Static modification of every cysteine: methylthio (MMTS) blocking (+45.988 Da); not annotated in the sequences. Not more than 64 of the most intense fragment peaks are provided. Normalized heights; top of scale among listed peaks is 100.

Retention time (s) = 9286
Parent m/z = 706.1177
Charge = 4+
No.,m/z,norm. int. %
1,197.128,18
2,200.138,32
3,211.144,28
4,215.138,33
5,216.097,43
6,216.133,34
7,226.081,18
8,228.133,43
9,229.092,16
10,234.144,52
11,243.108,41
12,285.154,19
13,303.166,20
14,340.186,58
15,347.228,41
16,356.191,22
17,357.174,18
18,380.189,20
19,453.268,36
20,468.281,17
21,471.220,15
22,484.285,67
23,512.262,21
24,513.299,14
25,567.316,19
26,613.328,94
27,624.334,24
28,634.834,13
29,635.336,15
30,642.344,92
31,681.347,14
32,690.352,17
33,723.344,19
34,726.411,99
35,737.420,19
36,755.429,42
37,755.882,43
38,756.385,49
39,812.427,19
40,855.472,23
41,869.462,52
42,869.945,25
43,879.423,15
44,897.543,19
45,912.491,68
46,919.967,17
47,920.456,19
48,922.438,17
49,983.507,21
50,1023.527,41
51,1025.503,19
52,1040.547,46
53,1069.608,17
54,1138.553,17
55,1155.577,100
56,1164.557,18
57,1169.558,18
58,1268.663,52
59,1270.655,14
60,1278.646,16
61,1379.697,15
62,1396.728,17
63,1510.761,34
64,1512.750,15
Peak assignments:
y9 1155.577
y6 726.411
y5 613.328
b6 642.344
y7 912.491
y4 484.285
PLE internal 340.186
y10 1268.663
b8 869.462
y2 234.144
y12²⁺ M+1 756.385
y8 1040.547
y12²⁺ 755.882
NT internal 216.097
LN internal 228.133
b7 755.429
y8-NH3 1023.527
NQ internal 243.108
y3 347.228
PLEL internal 453.268
y12 1510.761
y2-H2O 216.133
LN-CO internal 200.138
PL internal 211.144
b6-H2O 624.334
INQ internal 356.191
y8-NH3²⁺ 512.262
b9 983.507
IEH internal 380.189
b3 303.166
y13²⁺ 812.427
b3-H2O 285.154
y17-NH3²⁺ 1025.503
b7-H2O 737.420
ELN internal 357.174
y11-NH3²⁺ 690.352
KPLE internal 468.281
y15²⁺ 919.967
y11 1396.728
y9-NH3 1138.553
NN internal 229.092
y10²⁺ M+1 635.336
y11-NH3 1379.697
ELNN internal 471.220
b5 513.299
y10²⁺ 634.834
Leading candidate: SSKPLELNNTNINQLDQWIEHLSK - confident, 99%
Modified residues: none
Elemental formula: C123H197N35O41
Theoretical neutral mass: 2820.4406 Da
Precursor error: +0.4 ppm
Explained intensity: 83%
From protein: Serine/threonine-protein phosphatase PP2A-1 catalytic subunit (PPH21, P23594)
Precursor neutral mass: 2820.442 Da
Order taken from the database: S1-K3, P4-L5, T10-N11, S23-K24

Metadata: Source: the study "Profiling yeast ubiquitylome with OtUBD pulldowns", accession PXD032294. This one is from Saccharomyces cerevisiae. Sample conditions: material: whole cell lysate, affinity pulldown eluate; medium: YPD; time: mid-exponential phase. Protease for the digest: trypsin. Instrument of acquisition: Q Exactive.